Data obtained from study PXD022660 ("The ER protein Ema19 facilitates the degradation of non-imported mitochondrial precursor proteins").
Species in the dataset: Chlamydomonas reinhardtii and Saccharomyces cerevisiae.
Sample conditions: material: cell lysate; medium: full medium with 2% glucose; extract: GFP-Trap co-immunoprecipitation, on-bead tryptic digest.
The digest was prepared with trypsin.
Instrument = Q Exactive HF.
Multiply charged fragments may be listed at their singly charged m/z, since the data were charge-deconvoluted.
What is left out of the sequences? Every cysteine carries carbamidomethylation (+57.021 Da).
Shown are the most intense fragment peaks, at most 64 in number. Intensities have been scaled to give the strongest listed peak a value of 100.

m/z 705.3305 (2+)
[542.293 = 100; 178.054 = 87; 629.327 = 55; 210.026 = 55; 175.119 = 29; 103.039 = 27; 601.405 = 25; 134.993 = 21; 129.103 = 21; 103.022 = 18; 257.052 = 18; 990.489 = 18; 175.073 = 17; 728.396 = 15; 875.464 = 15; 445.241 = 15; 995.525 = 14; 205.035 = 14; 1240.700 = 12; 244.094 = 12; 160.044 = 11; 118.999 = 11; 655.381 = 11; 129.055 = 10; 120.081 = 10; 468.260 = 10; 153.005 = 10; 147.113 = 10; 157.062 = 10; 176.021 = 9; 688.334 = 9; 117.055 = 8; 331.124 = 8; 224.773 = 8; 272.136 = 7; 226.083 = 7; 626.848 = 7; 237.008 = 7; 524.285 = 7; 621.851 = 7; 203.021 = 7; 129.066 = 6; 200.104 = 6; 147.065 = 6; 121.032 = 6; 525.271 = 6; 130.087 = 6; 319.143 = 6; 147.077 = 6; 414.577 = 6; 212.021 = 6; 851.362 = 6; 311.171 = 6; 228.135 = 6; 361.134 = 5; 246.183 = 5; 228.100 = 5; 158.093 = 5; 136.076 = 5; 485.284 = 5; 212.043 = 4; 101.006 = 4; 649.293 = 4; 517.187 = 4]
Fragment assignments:
- y1, 147.113
- y4, 445.241
- y5, 542.293
- y6, 629.327
- y7, 728.396
- y8, 875.464
- y9, 990.489
- b2, 175.073
- y1-H2O, 129.103
- y1-NH3, 130.087
- y5-H2O, 524.285
- y5-NH3, 525.271
- b2-H2O, 157.062
- b3-H2O, 244.094
- b4-H2O, 331.124
- b6-H2O, 517.187
- a2, 147.077
- internal SSAD, 361.134
- Imm-F, 120.081
Putative peptide: SSSSADFVSPPNSK
Estimated confidence: 0.99
Lower-ranked matches: none found
Modifications: none
Calculated mass: 1408.6470 Da
Error: -0.4 ppm
Explained intensity: 38%
Cleavages seen: 8 of 13
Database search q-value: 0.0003
Species: Saccharomyces cerevisiae
Order not shown by the fragments: S3-A5, P11-S13